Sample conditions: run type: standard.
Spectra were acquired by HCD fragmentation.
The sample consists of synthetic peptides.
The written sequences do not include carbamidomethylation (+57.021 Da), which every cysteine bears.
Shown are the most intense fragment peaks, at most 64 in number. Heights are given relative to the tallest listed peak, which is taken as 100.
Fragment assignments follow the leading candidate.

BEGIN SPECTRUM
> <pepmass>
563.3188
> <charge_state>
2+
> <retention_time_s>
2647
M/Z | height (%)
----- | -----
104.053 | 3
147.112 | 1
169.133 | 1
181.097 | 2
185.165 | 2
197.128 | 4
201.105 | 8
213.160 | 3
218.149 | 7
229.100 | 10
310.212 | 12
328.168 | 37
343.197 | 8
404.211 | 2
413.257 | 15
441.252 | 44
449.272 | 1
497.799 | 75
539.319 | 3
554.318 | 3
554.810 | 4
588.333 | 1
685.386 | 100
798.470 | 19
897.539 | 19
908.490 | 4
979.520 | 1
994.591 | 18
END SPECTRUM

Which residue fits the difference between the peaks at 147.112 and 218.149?
The residue matching the gap of 71.037 is alanine (A), residue mass 71.037.

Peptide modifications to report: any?
None to report.

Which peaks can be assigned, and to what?
147.11 [y1 +K] | 218.15 [y2 +A] | 404.21 [y4 +GE] | 588.33 [y6 +AL] | 685.39 [y7 +P] | 343.20 [y7++] | 798.47 [y8 +I] | 897.54 [y9 +V] | 449.27 [y9++] | 994.59 [y10 +P] | 497.80 [y10++] | 229.10 [b2 +MP] | 328.17 [b3 +V] | 441.25 [b4 +I] | 908.49 [b9] | 979.52 [b10 +A] | 201.11 [a2] | 413.26 [a4] | 554.32 [precursor-H2O++] | 554.81 [precursor-NH3++] | 169.13 [int(PV-CO)] | 185.17 [int(VI-CO)] | 197.13 [int(PV)] | 213.16 [int(VI)] | 310.21 [int(PVI)] | 104.05 [Imm-M]

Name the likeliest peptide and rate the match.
{"MPVIPALGEAK": 0.99}

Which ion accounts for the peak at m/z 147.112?
m/z 147.112 corresponds to y1, i.e. the last residue (K), charge 1+.